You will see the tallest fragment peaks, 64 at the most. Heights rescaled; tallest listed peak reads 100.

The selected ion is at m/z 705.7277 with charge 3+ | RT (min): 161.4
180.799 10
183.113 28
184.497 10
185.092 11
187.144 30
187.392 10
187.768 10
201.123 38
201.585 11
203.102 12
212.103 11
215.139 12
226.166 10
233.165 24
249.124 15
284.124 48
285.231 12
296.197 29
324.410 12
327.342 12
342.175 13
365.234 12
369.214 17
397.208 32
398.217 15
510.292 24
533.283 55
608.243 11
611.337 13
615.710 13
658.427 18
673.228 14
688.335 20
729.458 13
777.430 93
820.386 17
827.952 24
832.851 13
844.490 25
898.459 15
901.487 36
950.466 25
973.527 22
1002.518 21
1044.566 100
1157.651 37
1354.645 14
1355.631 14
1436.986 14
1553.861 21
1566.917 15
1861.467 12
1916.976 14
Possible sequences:
1. VTIFTPADLIAEDAGKNIVK | 99%
PTMs: none
Elemental formula: C96H159N23O30
Theoretical neutral mass: 2114.1623 Da
Precursor mass error: -0.5 ppm
Intensity explained: 57%
Source protein: Sulfide-quinone reductase, putative (CT0876, Q8KE17)
Location: 210-229
Taxon: Chlorobaculum tepidum
Neutral mass: 2114.161 Da
Residues the ladder does not order: V1-T2, P6-L9, G15-K20
Peak assignments: 183.113 = b2-18 | 187.144 = int(TI-28) | 201.123 = b2 | 215.139 = int(TI) | 249.124 = int(FT) | 284.124 = int(PAD) | 296.197 = b3-18 | 365.234 = y7^2+ | 397.208 = int(PADL) | 510.292 = int(PADLI) | 658.427 = y6 | 729.458 = y7 | 777.430 = y15^2+ | 827.952 = y16^2+ | 844.490 = y8 | 901.487 = y17^2+ | 973.527 = y9 | 1044.566 = y10 | 1157.651 = y11 | 1553.861 = y15

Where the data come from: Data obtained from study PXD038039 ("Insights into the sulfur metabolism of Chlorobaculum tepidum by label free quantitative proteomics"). Source organism: Chlorobaculum tepidum TLS. Sample details: material: whole cell lysate; time: 40 hours post incubation. Cleaved with trypsin. For these spectra the fragmentation method was HCD.